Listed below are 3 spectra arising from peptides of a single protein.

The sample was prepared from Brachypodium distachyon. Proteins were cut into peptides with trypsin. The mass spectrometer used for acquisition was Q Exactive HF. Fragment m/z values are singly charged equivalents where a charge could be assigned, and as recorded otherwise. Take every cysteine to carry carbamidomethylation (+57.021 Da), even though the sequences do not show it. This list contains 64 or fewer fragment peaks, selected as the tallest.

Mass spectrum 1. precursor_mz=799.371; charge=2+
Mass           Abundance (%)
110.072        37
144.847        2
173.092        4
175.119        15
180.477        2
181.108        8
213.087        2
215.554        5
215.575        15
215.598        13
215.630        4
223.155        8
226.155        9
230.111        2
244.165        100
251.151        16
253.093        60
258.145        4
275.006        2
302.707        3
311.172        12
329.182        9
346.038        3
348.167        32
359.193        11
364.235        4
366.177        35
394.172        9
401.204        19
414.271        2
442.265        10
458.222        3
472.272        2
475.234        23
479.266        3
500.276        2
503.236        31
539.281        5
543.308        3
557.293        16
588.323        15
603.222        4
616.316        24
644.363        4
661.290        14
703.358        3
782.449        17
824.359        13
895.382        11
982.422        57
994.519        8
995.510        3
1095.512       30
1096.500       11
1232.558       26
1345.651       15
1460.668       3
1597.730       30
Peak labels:
Imm-H: 110.07
y1: 175.12
internal LH-CO: 223.16
internal LH: 251.15
b2: 253.09
b3-H2O: 348.17
internal LHI: 364.24
b3: 366.18
y4: 475.23
b4: 503.24
a5: 588.32
b5: 616.32
y6: 661.29
b6: 703.36
y7: 824.36
y8: 895.38
y9: 982.42
y10: 1095.51
y11: 1232.56
y12: 1345.65
y13: 1460.67
parent: 1597.73
Plausible peptides: {"HDLHISAYGEGNER": "secure"}

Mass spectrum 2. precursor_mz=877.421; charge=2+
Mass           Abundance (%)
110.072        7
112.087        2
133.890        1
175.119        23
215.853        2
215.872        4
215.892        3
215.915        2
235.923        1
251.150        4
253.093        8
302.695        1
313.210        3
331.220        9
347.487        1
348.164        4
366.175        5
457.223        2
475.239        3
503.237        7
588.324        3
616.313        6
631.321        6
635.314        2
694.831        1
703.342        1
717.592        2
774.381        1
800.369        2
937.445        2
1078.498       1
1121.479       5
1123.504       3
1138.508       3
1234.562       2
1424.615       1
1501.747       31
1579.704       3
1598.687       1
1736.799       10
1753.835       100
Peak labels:
Imm-H: 110.07
Imm-R-NH3: 112.09
y1: 175.12
internal LH: 251.15
b2: 253.09
y2: 331.22
b3-H2O: 348.16
b3: 366.18
a4: 475.24
b4: 503.24
a5: 588.32
b5: 616.31
y5: 631.32
y12++: 694.83
b6: 703.34
b7: 774.38
y7-NH3: 800.37
b8: 937.45
y10-NH3: 1121.48
b10: 1123.50
y10: 1138.51
y11-NH3: 1234.56
y13: 1501.75
b14: 1579.70
Plausible peptides: {"HDLHISAYGEGNERR": "secure"}

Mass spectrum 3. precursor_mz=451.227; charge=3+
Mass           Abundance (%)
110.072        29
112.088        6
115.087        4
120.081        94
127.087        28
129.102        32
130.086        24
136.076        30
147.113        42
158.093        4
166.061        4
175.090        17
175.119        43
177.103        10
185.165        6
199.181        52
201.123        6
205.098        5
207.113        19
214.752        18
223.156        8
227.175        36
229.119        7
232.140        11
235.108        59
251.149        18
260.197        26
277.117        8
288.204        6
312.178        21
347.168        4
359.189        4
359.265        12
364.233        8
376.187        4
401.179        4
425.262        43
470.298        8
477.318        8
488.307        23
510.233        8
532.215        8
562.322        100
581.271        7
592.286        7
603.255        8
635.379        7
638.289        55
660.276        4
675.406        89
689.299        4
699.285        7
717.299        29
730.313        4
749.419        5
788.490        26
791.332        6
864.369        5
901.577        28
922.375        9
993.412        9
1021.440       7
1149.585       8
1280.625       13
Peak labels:
Imm-R-NH3: 112.09
Imm-F: 120.08
y1-H2O: 129.10
y1-NH3: 130.09
y1: 147.11
a2: 175.09
y2: 260.20
b3: 359.19
y3: 359.27
internal FEV: 376.19
internal RED: 401.18
y4-H2O: 470.30
y4: 488.31
internal MRED: 532.22
b5: 603.26
y5: 635.38
b6: 660.28
a7: 689.30
b7-H2O: 699.29
b7: 717.30
y7: 749.42
b8: 864.37
b9: 993.41
y10: 1149.59
y11: 1280.63
Plausible peptides: {"AMREDGGFEVIK": "secure"}

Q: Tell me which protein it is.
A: Glutamine synthetase (LOC100842712, I1J2T4).

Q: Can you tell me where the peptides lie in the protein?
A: AMREDGGFEVIK (314-325), HDLHISAYGEGNER (335-348), HDLHISAYGEGNERR (335-349).

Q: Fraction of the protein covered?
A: Out of 430 residues, 27; that is 6%.